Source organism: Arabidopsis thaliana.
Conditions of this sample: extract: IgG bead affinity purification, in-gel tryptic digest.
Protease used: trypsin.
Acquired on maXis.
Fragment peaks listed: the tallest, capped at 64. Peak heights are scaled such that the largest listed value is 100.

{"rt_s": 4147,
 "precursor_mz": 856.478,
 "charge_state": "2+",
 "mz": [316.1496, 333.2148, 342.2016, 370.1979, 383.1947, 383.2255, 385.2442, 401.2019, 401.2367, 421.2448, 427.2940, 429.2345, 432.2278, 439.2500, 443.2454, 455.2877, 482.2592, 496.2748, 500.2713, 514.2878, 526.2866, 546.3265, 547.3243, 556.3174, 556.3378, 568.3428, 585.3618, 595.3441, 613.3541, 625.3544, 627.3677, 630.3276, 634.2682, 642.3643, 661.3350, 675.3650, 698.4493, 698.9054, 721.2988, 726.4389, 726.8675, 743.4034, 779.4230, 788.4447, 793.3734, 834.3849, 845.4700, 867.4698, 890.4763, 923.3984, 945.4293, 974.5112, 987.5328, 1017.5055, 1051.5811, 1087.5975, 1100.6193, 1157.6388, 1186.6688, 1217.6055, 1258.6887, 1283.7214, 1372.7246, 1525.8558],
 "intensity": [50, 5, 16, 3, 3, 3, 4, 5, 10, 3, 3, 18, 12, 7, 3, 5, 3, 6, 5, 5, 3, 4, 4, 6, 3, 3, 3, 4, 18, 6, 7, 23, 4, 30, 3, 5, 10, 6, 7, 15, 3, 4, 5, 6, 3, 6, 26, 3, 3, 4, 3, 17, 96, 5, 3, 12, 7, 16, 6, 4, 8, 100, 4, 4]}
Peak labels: 316.1496 b3, 333.2148 y3, 342.2016 internal VEL, 401.2367 a4, 429.2345 b4, 496.2748 internal PVLEG, 526.2866 b5, 546.3265 y5, 625.3544 b6, 642.3643 y12 2+, 675.3650 y6, 698.9054 y13 2+, 788.4447 y7, 845.4700 y8, 867.4698 b8, 974.5112 y9, 1087.5975 y10, 1186.6688 y11, 1283.7214 y12, 1525.8558 y14
Best hit: SVELPVLEGLENVVSK [almost certain, 99%]
Modified residues: none; Chemical formula: C76H130N18O26; Calculated mass: 1710.9404 Da; Share of listed intensity explained: 49%; Bonds covered: 11 of 15; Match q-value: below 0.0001